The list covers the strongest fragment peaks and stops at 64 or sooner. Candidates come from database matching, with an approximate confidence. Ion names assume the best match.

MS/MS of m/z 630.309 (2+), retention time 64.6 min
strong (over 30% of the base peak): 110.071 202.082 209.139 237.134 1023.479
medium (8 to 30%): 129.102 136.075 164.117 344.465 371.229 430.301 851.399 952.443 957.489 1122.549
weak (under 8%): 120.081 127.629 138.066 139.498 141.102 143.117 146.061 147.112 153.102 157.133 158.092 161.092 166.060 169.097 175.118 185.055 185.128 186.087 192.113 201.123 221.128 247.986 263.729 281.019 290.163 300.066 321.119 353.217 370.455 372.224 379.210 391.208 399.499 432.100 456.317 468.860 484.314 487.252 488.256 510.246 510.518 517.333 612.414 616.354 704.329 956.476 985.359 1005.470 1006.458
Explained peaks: y1 +R at 175.118; y3 +FG at 379.210; y4 +M at 510.246; y6 +GH at 704.329; y7 +F at 851.399; y8 +T at 952.443; y9 +A at 1023.479; y10 +V at 1122.549; b2 +HV at 237.134; y1-NH3 at 158.092; y9-H2O at 1005.470; y9-NH3 at 1006.458; b3-H2O at 290.163; b4-H2O at 391.208; a2 at 209.139; immonium H at 110.071; immonium F at 120.081
ID: HVATFGHMFGR
Probability: 99%
Mods: none | Calculated mass: 1258.6029 Da | Intensity explained: 59% | Backbone bonds with an ion: 8 of 10 | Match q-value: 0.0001 | From protein: 1-acyl-sn-glycerol-3-phosphate acyltransferase (plsC, P26647) | Position in protein: 34-44 | Stretches of unproven order: G6-H7, F9-G10

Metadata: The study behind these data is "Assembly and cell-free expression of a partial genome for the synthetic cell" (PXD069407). Sample details: material: cell-free expression reaction (PURE system); time: 16 h at 37 °C; extract: tryptic digest. The digestion used trypsin. For these measurements the instrument was Q Exactive.